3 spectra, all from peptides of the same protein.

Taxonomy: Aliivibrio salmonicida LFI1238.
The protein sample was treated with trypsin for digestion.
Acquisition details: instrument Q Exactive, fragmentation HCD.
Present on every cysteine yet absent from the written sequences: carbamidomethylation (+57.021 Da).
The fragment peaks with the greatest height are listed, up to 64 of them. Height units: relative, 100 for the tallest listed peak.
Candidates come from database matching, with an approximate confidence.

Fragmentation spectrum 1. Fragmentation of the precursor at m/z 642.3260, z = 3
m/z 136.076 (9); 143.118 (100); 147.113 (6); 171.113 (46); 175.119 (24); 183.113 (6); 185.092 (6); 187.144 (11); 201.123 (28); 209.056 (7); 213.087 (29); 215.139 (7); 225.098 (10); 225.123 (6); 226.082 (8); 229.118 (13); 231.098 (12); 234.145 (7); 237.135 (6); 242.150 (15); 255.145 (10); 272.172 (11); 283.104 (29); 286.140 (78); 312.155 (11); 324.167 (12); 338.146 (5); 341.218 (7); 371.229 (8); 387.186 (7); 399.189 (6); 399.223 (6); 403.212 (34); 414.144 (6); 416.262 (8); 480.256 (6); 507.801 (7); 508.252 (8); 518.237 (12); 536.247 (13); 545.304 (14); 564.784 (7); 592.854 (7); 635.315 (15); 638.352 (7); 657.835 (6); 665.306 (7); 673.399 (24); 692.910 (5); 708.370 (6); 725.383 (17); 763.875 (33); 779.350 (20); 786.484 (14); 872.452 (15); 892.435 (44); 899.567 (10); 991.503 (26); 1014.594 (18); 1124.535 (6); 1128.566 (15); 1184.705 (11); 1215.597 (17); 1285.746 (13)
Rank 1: GIDLPDVSHVINFDMPR
Est. probability: 99%
Identified fragments: a2 at 143.118, b3 at 286.140, b2 at 171.113, y7 at 892.435, y3 at 403.212, y13^2 at 763.875, int. PD at 213.087, int. ID-28 at 201.123, y8 at 991.503, y1 at 175.119, y6 at 779.350, y10 at 1215.597, y9 at 1128.566, int. PDVSHV at 635.315, int. PDVSH at 536.247, int. ID at 229.118, int. VSH at 324.167, y4 at 518.237, y2 at 272.172, int. PDV at 312.155, int. SH at 225.098, y2-17 at 255.145, a4 at 371.229, y5 at 665.306, y9^2 at 564.784, int. PD-28 at 185.092, int. HV at 237.135, y11^2 at 657.835, int. PDVS at 399.189, b4 at 399.223

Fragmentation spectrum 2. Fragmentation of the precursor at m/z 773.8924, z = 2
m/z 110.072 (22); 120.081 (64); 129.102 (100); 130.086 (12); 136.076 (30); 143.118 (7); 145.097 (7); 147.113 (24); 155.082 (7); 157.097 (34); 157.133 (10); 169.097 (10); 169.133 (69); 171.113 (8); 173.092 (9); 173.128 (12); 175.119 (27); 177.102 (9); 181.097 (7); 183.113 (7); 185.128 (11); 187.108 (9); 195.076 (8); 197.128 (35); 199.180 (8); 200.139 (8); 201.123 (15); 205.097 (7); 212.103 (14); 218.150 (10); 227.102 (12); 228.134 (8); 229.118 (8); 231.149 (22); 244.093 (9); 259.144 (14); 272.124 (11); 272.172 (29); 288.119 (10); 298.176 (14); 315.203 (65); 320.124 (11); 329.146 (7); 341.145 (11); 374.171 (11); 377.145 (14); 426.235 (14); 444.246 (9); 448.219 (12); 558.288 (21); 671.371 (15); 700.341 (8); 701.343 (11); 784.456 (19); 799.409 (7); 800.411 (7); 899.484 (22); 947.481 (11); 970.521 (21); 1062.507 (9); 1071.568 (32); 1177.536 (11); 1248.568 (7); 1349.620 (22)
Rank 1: GVDGFTADLLNEPAK
Est. probability: 99%
Identified fragments: a2 at 129.102, y3 at 315.203, immonium F at 120.081, b2 at 157.097, y10 at 1071.568, y1 at 147.113, y8 at 899.484, y5 at 558.288, y9 at 970.521, y7 at 784.456, y6 at 671.371, y2-17 at 201.123, y4-18 at 426.235, y3-17 at 298.176, y1-17 at 130.086, int. EP at 227.102, int. DGF at 320.124, b3 at 272.124, int. NEP at 341.145, int. TAD at 288.119, int. PA at 169.097, y2 at 218.150, int. GF-28 at 177.102, int. TA at 173.092, int. NE at 244.093, y4 at 444.246, y2-18 at 200.139, int. DL at 229.118, int. LN at 228.134, int. GF at 205.097, b4 at 329.146, int. TA-18 at 155.082, int. TA-28 at 145.097

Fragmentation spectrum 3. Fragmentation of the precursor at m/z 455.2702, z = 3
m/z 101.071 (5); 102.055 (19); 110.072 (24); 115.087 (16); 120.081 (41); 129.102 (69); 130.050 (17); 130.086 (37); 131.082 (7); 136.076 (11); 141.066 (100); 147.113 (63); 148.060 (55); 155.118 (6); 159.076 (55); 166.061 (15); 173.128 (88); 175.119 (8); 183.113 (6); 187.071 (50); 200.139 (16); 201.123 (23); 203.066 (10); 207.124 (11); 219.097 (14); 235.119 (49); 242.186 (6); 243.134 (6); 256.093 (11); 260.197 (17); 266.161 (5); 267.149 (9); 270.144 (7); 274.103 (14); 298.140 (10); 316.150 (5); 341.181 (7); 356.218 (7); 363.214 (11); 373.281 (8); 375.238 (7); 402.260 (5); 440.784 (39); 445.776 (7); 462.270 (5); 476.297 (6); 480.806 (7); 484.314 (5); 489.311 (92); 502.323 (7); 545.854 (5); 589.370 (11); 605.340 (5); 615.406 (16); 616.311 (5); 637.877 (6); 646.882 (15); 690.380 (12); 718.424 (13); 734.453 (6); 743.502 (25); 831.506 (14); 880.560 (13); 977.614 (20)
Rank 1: ADSLPHKIELLK
Est. probability: 99%
Identified fragments: y8^2 at 489.311, int. SL-28 at 173.128, y1-18 at 129.102, y1 at 147.113, a2 at 159.076, b2 at 187.071, int. PH at 235.119, y7^2 at 440.784, y1-17 at 130.086, y6 at 743.502, immonium H at 110.072, int. SL at 201.123, y8 at 977.614, immonium E at 102.055, y2 at 260.197, y5 at 615.406, y11^2 at 646.882, b3 at 274.103, y7 at 880.560, int. PHKIEL at 718.424, int. PHK at 363.214, int. PH-28 at 207.124, b3-18 at 256.093, y10^2 at 589.370, int. DSL-18 at 298.140, int. DS at 203.066, y3 at 373.281, int. IEL at 356.218, y4 at 502.323, y11-18^2 at 637.877, y2-18 at 242.186, int. SL-18 at 183.113, int. IE at 243.134, int. LPHK at 476.297, int. PHKIE at 605.340, int. HK at 266.161, int. DSL at 316.150, y4-18 at 484.314, y9^2 at 545.854

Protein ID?
ATP-dependent RNA helicase SrmB (srmB, B6EMW4).

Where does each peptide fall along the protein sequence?
GVDGFTADLLNEPAK (194-208), ADSLPHKIELLK (228-239), GIDLPDVSHVINFDMPR (309-325).

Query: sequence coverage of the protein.
Covered: 44 of 416 residues = 11%.